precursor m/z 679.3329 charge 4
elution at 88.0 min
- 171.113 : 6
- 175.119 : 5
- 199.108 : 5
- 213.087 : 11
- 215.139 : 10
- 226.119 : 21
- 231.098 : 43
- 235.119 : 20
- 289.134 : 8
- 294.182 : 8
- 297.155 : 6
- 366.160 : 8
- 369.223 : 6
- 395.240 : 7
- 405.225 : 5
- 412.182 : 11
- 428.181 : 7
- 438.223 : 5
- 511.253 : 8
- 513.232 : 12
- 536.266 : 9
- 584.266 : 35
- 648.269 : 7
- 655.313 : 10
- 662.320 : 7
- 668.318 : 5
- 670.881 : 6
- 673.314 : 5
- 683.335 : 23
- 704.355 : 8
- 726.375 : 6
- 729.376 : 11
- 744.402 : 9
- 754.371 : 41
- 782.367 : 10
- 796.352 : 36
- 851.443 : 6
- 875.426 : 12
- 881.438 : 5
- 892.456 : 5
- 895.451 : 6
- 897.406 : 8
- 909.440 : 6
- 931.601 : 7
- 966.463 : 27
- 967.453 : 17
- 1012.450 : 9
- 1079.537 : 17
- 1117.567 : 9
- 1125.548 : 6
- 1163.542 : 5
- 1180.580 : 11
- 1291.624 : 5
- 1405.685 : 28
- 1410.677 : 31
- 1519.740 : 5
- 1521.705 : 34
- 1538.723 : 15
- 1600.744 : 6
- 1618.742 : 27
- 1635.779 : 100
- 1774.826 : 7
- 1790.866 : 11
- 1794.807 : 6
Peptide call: AVPHMFAPDIPQADVINHLEC(cam)KPD [99%]
Theoretical neutral mass: 2713.2992 Da
Precursor mass error: +1.2 ppm
Share of listed intensity explained: 62%
Bonds covered: 13 of 23
Measured neutral mass: 2713.302 Da
Order not shown by the fragments: A1-V2, P3-H4, P8-D9, A13-V15, N17-L19, E20-K22, P23-D24
Peak labels: 171.11: b2, 213.09: y2-H2O, 226.12: int(PQ), 231.10: y2, 235.12: int(PH), 289.13: int(C(cam)K), 297.16: int(PQA), 366.16: int(PHM), 405.23: b4, 412.18: int(PQAD), 511.25: int(PQADV), 513.23: int(PHMF), 536.27: b5, 584.27: int(PHMFA), 648.27: y5, 683.34: b6, 726.38: a7, 754.37: b7, 966.46: b9, 1012.45: y8, 1079.54: b10, 1125.55: y9, 1410.68: y12, 1521.71: y13-NH3, 1538.72: y13, 1618.74: y14-NH3, 1635.78: y14

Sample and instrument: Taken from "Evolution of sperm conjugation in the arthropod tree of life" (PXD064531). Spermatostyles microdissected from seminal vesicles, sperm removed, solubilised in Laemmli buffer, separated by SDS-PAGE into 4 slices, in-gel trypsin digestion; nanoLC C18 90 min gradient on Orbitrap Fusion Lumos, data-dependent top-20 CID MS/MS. Sample details: organism: Cuerna striata; material: spermatostyles (pooled from several males); extract: SDS-PAGE gel slice, in-gel tryptic digest; fraction: gel slice 4. Proteins were cut into peptides with trypsin. Acquisition instrument: Orbitrap Fusion Lumos.